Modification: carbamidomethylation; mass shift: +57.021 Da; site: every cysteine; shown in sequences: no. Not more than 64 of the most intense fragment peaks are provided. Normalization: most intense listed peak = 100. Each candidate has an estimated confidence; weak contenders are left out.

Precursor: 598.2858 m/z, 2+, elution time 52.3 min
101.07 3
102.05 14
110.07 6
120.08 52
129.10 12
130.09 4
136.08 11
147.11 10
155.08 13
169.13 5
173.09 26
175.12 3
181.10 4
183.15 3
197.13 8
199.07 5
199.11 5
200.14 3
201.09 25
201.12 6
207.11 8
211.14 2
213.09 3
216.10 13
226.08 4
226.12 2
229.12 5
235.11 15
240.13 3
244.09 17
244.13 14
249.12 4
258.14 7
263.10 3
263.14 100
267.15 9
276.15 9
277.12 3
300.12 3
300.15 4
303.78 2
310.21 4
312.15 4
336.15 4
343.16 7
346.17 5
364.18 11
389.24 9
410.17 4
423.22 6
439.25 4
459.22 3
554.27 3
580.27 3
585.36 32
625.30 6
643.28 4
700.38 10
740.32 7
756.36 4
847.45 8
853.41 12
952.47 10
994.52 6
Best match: NEVLDAMFEK (secure)
Modified residues: none; Precursor mass error: -1.7 ppm; Matched intensity: 32%; Observed mass: 1194.557 Da; Residues the ladder does not order: N1-E2
Peak assignments: 102.05 is imm(E), 120.08 is imm(F), 129.10 is y1-H2O, 130.09 is y1-NH3, 147.11 is y1, 216.10 is a2, 226.08 is b2-H2O, 244.09 is b2, 258.14 is y2-H2O, 276.15 is y2, 300.15 is int. LDA, 343.16 is b3, 423.22 is y3, 554.27 is y4, 625.30 is y5, 740.32 is y6, 853.41 is y7, 952.47 is y8

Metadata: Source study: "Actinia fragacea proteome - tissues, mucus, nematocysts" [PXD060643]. Sampled organism(s): Actinia fragacea. The sample: extract: SDT buffer protein extract, trypsin digest. Proteolytic enzyme: trypsin. Spectra were recorded on Q Exactive HF using HCD fragmentation.